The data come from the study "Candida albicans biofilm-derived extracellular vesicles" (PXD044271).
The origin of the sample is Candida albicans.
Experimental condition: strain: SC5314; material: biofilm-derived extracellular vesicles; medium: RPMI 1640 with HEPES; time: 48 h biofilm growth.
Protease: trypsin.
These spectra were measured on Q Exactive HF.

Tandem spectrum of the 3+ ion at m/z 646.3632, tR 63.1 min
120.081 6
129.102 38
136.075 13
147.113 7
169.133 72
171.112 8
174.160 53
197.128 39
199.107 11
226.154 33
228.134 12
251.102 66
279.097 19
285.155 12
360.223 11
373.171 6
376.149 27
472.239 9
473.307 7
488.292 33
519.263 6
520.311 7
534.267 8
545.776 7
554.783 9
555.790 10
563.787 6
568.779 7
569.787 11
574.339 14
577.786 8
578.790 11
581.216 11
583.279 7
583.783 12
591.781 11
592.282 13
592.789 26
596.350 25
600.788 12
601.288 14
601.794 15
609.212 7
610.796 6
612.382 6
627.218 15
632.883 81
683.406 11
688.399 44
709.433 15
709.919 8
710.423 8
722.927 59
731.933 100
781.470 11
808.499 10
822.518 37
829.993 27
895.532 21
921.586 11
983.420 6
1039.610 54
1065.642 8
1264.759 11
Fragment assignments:
ion	m/z
y1	147.11
y3	360.22
y4	473.31
y9	1039.61
y9++	520.31
y11	1264.76
y11++	632.88
y12++	683.41
y13++	731.93
y14++	781.47
y15++	829.99
b2	279.10
b3	376.15
y1-H2O	129.10
y13-H2O++	722.93
b11-H2O++	610.80
a2	251.10
internal PV-CO	169.13
internal PT-CO	171.11
internal PV	197.13
internal PT	199.11
internal PK	226.15
internal IN	228.13
Y immonium	136.08
Top hit: DYPVPTPKPNELLINVK (high, 99%)
Error: +0.4 ppm | Intensity explained: 57% | Backbone bonds with an ion: 9 of 16 | Taxon: Candida albicans | Observed mass: 1936.068 Da